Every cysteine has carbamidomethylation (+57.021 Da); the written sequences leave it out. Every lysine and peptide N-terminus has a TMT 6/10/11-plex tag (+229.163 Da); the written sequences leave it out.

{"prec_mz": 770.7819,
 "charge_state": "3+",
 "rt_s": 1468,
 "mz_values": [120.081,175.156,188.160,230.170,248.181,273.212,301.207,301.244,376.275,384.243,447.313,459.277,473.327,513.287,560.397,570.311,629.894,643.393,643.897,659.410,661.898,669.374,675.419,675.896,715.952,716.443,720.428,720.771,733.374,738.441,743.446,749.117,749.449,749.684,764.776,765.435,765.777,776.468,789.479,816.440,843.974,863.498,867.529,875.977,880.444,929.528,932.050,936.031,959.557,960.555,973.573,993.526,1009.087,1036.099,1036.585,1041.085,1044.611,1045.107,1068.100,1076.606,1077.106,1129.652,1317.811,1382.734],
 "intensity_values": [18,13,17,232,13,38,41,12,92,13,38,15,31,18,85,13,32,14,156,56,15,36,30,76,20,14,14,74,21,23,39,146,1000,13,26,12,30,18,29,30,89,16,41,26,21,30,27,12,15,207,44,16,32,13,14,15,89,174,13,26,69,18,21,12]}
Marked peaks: 120.081 = imm F, 230.170 = intact tag, 273.212 = a1, 301.207 = b1, 376.275 = y1, 384.243 = b2-CH4SO, 447.313 = y2, 513.287 = b3-CH4SO, 560.397 = y3, 570.311 = b4-CH4SO, 643.393 = KPST internal, 659.410 = y8++, 669.374 = b5-CH4SO, 675.419 = y4, 675.896 = b8++, 715.952 = y9++, 733.374 = b5, 749.449 = prec-CH4SO+++, 764.776 = prec-H2O+++, 776.468 = y5, 789.479 = y10++, 816.440 = b6-CH4SO, 863.498 = y6, 867.529 = y12++, 875.977 = b12++, 880.444 = b6, 929.528 = b7-CH4SO, 932.050 = y13++, 960.555 = y7, 993.526 = b7, 1317.811 = y8
Peptide matches: {"AM(+15.99)EGVFIKPSTDLAK": "99%"}
Formula: C96[13C]12H179N20[15N]3O29S; Error: -1.5 ppm; Intensity explained: 64%; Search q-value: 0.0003

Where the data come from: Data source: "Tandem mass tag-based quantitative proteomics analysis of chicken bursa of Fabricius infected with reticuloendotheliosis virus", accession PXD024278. The biological source of the sample is Gallus gallus. The sample: strain: specific-pathogen-free chicken; material: bursa of Fabricius; fraction: 5. The proteins had been digested by trypsin. Data were collected with HCD fragmentation on Q Exactive Plus.